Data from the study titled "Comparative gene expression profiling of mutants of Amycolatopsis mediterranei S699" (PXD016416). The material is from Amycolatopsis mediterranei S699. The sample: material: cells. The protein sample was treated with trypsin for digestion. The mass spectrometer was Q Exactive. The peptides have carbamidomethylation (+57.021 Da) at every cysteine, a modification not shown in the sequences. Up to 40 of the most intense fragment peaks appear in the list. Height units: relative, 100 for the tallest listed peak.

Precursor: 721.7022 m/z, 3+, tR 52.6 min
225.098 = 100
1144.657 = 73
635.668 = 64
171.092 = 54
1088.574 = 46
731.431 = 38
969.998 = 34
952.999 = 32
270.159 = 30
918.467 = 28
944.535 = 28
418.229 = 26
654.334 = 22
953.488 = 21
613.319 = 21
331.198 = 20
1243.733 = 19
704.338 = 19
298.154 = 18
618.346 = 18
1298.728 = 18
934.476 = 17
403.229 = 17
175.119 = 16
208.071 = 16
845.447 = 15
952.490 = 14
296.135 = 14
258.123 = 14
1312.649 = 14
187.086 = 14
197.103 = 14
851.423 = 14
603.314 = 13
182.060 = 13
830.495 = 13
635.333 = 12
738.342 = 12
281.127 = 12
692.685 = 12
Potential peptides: {"SHADLDVLSHGLTLWDLDR": 0.99}
Modified residues: none
Molecular formula: C95H147N27O31
Theoretical neutral mass: 2162.0756 Da
Share of listed intensity explained: 37%
Bonds covered: 11 of 18
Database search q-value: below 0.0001
From protein: Alpha-ketoglutarate decarboxylase (kgd, A0A9R0P5B5)
Taxon: Amycolatopsis mediterranei
Neutral mass: 2162.085 Da
Ions assigned: b2 225.10, y9 1088.57, y17 2+ 970.00, y7 918.47, y10 2+ 613.32, y5 704.34, y16 2+ 934.48, y3 403.23, y1 175.12, b3 296.14, a2 197.10, b8 851.42, b7 738.34, y18 3+ 692.69